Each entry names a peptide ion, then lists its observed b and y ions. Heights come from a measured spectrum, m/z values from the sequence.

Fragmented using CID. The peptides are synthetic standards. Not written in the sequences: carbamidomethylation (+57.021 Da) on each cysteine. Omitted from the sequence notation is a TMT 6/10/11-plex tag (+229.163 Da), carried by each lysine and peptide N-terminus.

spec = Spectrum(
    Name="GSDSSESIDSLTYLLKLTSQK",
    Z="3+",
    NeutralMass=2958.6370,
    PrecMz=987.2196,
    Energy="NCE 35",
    mz=[287.192,346.711,374.224,376.276,403.253,489.251,504.334,576.283,581.882,591.366,638.424,663.315,692.414,694.966,776.497,792.357,805.498,827.021,879.389,883.563,927.079,992.473,1041.135,1078.080,1084.651,1107.500,1134.622,1149.172,1162.756,1185.146,1192.688,1194.532,1228.662,1236.204,1275.840,1292.692,1307.616,1337.234,1388.924,1408.664,1551.987,1571.727,1653.035,1684.812,1766.119,1797.896,1853.151],
    intensity=[1.0,3.0,5.0,26.0,1.0,67.0,7.0,5.0,7.0,27.0,6.0,7.0,38.0,12.0,19.0,20.0,40.0,16.0,10.0,8.0,94.0,12.0,8.0,66.0,25.0,53.0,42.0,2.0,35.0,15.0,7.0,11.0,14.0,100.0,17.0,38.0,10.0,7.0,14.0,11.0,7.0,3.0,5.0,9.0,1.0,6.0,3.0],
    ann=["b1","y4(2+)","b2","y1","y5(2+)","b3","y2","b4","y6(2+)","y3","y7(2+)","b5","y4","y8(2+)","y9(2+)","b6","y5","y10(2+)","b7","y11(2+)","y12(2+)","b8","y14(2+)","b16(2+)","y15(2+)","b9","b17(2+)","y16(2+)","y6","b18(2+)","y17(2+)","b10","b19(2+)","y18(2+)","y7","b20(2+)","b11","y20(2+)","y8","b12","y9","b13","y10","b14","y11","b15","y12"]
)

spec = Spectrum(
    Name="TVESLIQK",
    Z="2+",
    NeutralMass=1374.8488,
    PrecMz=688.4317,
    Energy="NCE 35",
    mz=[331.218,376.276,430.286,473.792,504.334,523.326,559.329,617.418,646.361,730.502,759.445,817.534,872.529,946.577,1000.588,1045.646],
    intensity=[60.4,82.4,43.9,1.1,97.8,1.1,100.0,80.2,52.7,24.2,62.6,71.4,51.7,40.6,20.9,19.8],
    ann=["b1","y1","b2","y6(2+)","y2","y7(2+)","b3","y3","b4","y4","b5","y5","b6","y6","b7","y7"]
)

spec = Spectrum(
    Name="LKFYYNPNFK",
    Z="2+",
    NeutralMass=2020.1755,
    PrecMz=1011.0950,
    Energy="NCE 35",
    mz=[343.254,376.276,506.277,523.344,587.357,637.387,644.379,692.905,700.512,734.440,749.927,823.461,839.971,847.581,848.483,1011.546,1173.707,1174.609,1287.750,1321.678,1384.803,1498.846,1645.914,1678.936],
    intensity=[7.0,29.0,2.0,22.0,3.0,17.0,20.0,4.0,37.0,99.0,24.0,14.0,41.0,34.0,51.0,2.0,31.0,34.0,100.0,42.0,5.0,18.0,25.0,9.0],
    ann=["b1","y1","y6(2+)","y2","b5(2+)","y3","b6(2+)","b7(2+)","b2","y4","b8(2+)","b9(2+)","y9(2+)","b3","y5","y6","b5","y7","b6","y8","b7","b8","b9","y9"]
)

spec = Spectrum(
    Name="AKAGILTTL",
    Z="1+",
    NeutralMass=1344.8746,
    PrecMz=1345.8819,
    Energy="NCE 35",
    mz=[658.465,729.502,786.524,899.608,1012.692,1045.682,1113.740,1214.787],
    intensity=[42.0,34.0,53.0,100.0,97.0,30.0,61.0,61.0],
    ann=["b2","b3","b4","b5","b6","y8","b7","b8"]
)